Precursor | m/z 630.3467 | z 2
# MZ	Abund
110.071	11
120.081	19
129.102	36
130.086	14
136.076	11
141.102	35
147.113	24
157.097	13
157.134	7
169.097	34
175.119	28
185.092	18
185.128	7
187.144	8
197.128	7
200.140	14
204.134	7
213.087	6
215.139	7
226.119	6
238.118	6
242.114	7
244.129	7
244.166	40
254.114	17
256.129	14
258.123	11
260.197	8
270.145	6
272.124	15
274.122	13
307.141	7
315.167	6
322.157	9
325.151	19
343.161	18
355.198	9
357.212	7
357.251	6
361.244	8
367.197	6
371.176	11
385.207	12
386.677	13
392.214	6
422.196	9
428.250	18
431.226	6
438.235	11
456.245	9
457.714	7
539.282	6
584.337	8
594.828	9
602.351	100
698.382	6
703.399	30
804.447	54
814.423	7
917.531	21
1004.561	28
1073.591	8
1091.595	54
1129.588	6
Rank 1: APSSLTTPGSTLK 0.99
Mods: none | Formula: C54H94N14O20 | Intensity explained: 69% | Source protein: Synaptonemal complex protein 1 (SYCP1, Q15431) | Location: 932-944 | Organism: Homo sapiens | Stretches of unproven order: P8-S10
Fragment annotation: y1-H2O = 129.102; y1-NH3 = 130.086; a2 = 141.102; y1 = 147.113; internal PS-CO = 157.097; b2 = 169.097; internal PS = 185.092; internal LT-CO = 187.144; internal LT-H2O = 197.128; internal LT = 215.139; b3-H2O = 238.118; internal PGS = 242.114; internal PSS-H2O = 254.114; b3 = 256.129; y2 = 260.197; internal PSS = 272.124; a4 = 315.167; b4-H2O = 325.151; b4 = 343.161; y3 = 361.244; internal PSSL = 385.207; a5 = 428.250; b5-H2O = 438.235; b5 = 456.245; b6-H2O = 539.282; y6-H2O = 584.337; y12²⁺ = 594.828; y6 = 602.351; y7 = 703.399; y8 = 804.447; y9 = 917.531; y10 = 1004.561; y11-H2O = 1073.591; y11 = 1091.595

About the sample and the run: The material is from Homo sapiens. Experimental condition: clinical group: histologically normal; time: adult; material: ovary; extract: SDS-PAGE gel protein fractionation; method: gel fractionation, LTQ Orbitrap Elite; fraction: 07. Protein cleavage by trypsin. Fragmentation was done with HCD.